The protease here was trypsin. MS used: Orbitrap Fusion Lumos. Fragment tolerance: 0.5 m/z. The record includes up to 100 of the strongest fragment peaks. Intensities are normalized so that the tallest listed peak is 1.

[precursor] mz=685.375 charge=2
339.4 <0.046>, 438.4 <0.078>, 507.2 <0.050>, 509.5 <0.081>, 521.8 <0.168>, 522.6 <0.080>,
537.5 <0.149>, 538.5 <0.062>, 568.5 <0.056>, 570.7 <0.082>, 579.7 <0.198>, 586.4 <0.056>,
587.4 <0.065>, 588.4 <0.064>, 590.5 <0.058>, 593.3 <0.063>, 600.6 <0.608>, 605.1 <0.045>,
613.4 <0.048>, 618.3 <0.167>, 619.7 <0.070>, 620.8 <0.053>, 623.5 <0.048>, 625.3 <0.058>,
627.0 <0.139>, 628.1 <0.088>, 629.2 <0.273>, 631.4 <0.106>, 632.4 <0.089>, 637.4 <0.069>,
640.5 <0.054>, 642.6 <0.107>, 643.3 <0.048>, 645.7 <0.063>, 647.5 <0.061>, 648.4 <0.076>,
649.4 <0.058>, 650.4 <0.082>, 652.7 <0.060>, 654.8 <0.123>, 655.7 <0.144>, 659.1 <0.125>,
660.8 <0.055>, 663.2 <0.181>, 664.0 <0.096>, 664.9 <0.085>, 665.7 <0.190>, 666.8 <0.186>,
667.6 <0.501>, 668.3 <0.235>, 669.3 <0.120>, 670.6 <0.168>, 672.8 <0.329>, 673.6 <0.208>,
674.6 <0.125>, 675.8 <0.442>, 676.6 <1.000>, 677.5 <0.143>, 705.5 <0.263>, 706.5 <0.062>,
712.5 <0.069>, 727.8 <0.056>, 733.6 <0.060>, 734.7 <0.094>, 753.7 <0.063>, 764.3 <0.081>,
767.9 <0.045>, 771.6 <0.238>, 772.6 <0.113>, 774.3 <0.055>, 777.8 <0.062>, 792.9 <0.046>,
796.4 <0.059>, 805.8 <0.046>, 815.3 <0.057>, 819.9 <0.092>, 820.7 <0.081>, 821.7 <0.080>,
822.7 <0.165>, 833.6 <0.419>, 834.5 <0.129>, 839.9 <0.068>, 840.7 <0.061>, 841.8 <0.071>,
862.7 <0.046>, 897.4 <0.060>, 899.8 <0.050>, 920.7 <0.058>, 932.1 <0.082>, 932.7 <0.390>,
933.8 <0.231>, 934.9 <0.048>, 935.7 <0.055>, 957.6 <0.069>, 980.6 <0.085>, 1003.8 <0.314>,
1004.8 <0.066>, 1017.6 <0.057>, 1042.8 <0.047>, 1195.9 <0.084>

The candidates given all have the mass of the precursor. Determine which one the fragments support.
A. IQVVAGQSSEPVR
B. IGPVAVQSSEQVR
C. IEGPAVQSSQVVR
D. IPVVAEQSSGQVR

The answer is B, IGPVAVQSSEQVR. b and y ions matched: 5 for A, 12 for B, 4 for C and 2 for D.

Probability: 99%
Assigned peaks:
339.4: a4
438.4: b5
537.5: b6
538.5: b6 13C
600.6: y11 2+
618.3: y5
629.2: y12 2+
647.5: b7-H2O
665.7: b7
676.6: prec-H2O 2+
705.5: y6
706.5: y6 13C
734.7: b8-H2O
822.7: b9-NH3
833.6: y7
834.5: y7 13C
932.7: y8
933.8: y8 13C
1003.8: y9
1004.8: y9 13C
1195.9: b12